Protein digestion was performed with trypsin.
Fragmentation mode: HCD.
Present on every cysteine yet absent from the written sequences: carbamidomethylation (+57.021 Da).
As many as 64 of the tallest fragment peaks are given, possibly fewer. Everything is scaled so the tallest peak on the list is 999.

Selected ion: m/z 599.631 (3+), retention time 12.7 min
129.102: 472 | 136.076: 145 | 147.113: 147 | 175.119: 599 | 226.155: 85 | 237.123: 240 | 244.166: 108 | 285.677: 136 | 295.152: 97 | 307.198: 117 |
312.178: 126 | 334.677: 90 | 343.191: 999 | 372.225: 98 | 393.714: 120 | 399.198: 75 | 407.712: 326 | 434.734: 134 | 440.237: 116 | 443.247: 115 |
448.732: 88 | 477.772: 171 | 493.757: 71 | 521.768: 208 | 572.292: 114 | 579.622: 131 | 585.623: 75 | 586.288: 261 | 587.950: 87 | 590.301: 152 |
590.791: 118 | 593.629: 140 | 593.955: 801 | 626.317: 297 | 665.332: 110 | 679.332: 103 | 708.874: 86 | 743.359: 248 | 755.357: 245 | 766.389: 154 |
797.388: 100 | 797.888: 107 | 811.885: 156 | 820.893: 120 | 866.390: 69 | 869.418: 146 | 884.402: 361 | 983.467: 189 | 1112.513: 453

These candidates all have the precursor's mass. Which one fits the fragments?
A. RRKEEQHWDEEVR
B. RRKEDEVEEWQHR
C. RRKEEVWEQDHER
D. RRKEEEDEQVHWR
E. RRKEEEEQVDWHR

Candidate B. How many b and y ions does each candidate match? 4 for A, 17 for B, 4 for C, 4 for D and 6 for E.

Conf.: very strong, 99%
Fragment assignments: 175.119 = y1 | 285.677 = b4++ | 295.152 = y2-NH3 | 312.178 = y2 | 334.677 = b5-NH3++ | 343.191 = b5++ | 399.198 = b6-NH3++ | 407.712 = b6++ | 440.237 = y3 | 448.732 = b7-NH3++ | 521.768 = b8++ | 586.288 = b9++ | 593.629 = prec-H2O+++ | 593.955 = prec-NH3+++ | 626.317 = y4 | 679.332 = b10++ | 743.359 = b11++ | 755.357 = y5 | 797.388 = b6-NH3 | 811.885 = b12++ | 820.893 = y12++ | 866.390 = y6-H2O | 884.402 = y6 | 983.467 = y7 | 1112.513 = y8